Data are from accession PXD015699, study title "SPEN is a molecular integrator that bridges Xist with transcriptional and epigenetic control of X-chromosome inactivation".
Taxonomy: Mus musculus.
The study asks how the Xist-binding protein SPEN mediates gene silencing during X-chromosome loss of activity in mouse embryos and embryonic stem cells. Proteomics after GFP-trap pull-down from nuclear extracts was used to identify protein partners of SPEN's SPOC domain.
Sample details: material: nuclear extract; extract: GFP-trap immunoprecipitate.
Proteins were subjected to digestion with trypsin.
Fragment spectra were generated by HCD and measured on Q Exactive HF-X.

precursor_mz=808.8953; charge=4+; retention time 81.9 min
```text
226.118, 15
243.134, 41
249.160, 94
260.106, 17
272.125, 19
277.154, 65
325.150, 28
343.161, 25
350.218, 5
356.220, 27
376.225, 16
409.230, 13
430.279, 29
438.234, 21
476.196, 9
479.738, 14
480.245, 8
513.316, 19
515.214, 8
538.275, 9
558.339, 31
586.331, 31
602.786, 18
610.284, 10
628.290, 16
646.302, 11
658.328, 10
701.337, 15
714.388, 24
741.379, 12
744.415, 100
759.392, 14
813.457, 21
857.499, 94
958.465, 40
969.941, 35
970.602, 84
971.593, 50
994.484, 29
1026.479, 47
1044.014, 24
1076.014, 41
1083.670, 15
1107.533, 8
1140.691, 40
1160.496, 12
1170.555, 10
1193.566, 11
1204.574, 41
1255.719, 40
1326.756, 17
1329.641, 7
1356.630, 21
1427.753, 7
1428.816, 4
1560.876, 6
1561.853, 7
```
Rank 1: YILANIGDHFCQMVISEKEAMSTIEPHR
Confidence: 0.60
Competing matches: another sequence or form 0.40
Explained peaks: 249.160 [a2], 277.154 [b2], 409.230 [y3], 538.275 [y4], 1170.555 [y10]
Apparently also in the isolation window: TSTADGLLLWQGVVR (2+, m/z 808.44): 430.279 [y4], 476.196 [b5], 558.339 [y5], 646.302 [b7], 744.415 [y6], 759.392 [b8], 857.499 [y7], 1083.670 [y9], 1140.691 [y10], 1255.719 [y11], 1326.756 [y12]